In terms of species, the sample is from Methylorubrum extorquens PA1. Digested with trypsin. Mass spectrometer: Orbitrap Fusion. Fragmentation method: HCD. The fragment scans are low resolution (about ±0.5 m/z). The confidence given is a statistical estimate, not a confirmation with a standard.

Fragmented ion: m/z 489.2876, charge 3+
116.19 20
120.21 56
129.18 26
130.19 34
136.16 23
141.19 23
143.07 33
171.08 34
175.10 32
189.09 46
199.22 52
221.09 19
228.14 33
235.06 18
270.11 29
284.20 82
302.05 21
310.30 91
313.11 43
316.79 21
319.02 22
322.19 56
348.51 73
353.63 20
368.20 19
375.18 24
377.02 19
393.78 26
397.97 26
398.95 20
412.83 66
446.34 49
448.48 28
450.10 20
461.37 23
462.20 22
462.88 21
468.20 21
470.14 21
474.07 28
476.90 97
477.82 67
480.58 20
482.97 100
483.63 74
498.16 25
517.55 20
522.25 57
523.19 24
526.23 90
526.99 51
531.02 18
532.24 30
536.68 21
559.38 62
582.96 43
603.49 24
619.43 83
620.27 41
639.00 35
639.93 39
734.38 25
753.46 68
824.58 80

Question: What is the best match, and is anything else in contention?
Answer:
- STLLGAVAGHLALSR 99%

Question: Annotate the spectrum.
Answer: y11^2+ at 526.23; b3-H2O at 284.20; y8 at 824.58; parent-H2O^3+ at 483.63; y7 at 753.46; y8^2+ at 412.83; y5 at 559.38; b7^2+ at 322.19; y4 at 446.34; b2 at 189.09; y12^2+ at 582.96; b2-H2O at 171.08; y1 at 175.10; y10^2+ at 498.16; y3 at 375.18; b3 at 302.05

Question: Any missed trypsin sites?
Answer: Missed sites: 0.

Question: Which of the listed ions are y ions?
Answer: y1, y3, y4, y5, y7, y8, y10, y11 and y12.

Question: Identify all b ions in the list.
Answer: b2, b3 and b7.